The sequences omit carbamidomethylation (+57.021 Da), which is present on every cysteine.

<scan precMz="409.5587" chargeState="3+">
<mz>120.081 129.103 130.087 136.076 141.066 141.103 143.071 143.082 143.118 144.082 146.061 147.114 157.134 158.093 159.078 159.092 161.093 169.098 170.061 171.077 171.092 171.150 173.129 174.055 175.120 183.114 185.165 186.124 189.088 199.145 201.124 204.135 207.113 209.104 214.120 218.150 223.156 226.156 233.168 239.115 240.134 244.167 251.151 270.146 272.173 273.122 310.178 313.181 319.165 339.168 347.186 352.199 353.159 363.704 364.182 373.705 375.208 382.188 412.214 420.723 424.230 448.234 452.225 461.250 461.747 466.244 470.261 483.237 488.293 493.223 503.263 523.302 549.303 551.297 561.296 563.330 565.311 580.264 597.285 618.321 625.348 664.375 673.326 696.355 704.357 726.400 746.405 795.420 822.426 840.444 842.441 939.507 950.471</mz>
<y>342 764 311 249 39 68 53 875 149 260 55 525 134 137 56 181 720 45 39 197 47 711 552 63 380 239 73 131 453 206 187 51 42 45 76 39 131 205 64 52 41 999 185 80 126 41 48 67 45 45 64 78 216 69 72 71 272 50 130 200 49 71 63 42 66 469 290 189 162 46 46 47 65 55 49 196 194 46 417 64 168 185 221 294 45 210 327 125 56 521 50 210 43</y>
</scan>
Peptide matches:
- STVVNTHLMPK 0.99
Modifications: none; Calculated mass: 1225.6489 Da; Mass error: +4.4 ppm; Matched intensity: 45%; Bonds covered: 9 of 10; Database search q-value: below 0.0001; Precursor neutral mass: 1225.654 Da
Identified fragments: 129.10 y1-H2O; 130.09 y1-NH3; 147.11 y1; 161.09 a2; 171.08 b2-H2O; 189.09 b2; 226.16 y2-H2O; 244.17 y2; 270.15 b3-H2O; 313.18 y5++; 352.20 internal-THL; 353.16 internal-NTH; 363.70 y6++; 375.21 y3; 412.21 y7-NH3++; 420.72 y7++; 452.23 internal-VNTH; 461.25 y8-H2O++; 461.75 y8-NH3++; 466.24 internal-NTHL; 470.26 y8++; 488.29 y4; 625.35 y5; 726.40 y6; 822.43 y7-H2O; 840.44 y7; 939.51 y8

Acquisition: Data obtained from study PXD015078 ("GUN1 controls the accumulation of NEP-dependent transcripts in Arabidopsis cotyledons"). organism=Arabidopsis thaliana. Recorded for this sample: strain: Col-0; genotype: wild type; material: seedlings (cotyledons); treatment: none (no lincomycin); time: 6 days after sowing; extract: soluble protein fraction. The peptides result from digestion with trypsin. Tandem mass spectra were obtained on Q Exactive.